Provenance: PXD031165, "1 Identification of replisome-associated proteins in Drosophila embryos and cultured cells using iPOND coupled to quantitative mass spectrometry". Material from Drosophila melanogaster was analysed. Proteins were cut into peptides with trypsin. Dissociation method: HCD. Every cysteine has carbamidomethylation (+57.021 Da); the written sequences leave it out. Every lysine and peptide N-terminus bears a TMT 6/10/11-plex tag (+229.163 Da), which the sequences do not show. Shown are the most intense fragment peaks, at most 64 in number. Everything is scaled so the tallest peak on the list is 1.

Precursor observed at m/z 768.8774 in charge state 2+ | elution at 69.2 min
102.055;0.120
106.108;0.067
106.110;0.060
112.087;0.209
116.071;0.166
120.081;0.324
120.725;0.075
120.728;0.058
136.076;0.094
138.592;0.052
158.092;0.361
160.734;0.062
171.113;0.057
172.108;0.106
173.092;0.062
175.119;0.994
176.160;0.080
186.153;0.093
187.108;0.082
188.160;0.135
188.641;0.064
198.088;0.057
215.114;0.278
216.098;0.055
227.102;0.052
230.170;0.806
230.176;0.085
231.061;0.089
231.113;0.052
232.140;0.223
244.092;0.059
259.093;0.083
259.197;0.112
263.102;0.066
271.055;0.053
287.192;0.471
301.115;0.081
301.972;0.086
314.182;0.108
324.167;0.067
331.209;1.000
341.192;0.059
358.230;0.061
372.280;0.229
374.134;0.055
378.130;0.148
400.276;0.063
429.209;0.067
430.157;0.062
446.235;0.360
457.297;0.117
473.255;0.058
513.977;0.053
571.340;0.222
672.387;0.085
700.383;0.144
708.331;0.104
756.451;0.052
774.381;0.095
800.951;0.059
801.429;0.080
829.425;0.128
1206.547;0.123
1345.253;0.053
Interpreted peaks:
immonium E	102.055
immonium R-NH3	112.087
immonium F	120.081
y_1-NH3+	158.092
int IG	171.113
y_1+	175.119
y_2-NH3+	215.114
int NE-CO	216.098
cleaved tag	230.170
int DD	231.061
y_2+	232.140
int NE	244.092
int EE	259.093
a_1+	259.197
int FD	263.102
b_1+	287.192
int GNE	301.115
y_3-NH3+	314.182
y_3+	331.209
a_2+	372.280
int FDD	378.130
b_2+	400.276
y_4-NH3+	429.209
int GNEE	430.157
y_4+	446.235
b_3+	457.297
b_4+	571.340
a_5+	672.387
b_5+	700.383
y_6+	708.331
a_6+	801.429
b_6+	829.425
b_9+	1206.547
Top candidate: GIGNEEFDDVGR (prob. 99%)
Elemental formula: C62[13C]4H102N17[15N]O24
Calculated monoisotopic mass: 1535.7419 Da
Mass error: -1.1 ppm
Share of listed intensity explained: 77%
Cleavages seen: 10 of 11
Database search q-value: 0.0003
Source protein: Recombination repair protein 1 (Rrp1, P27864)
Protein positions: 507-518
Protein's organism: Drosophila melanogaster
Observed mass: 1535.740 Da
Specificity: one end was not made by the enzyme
Stretches of unproven order: F7-D8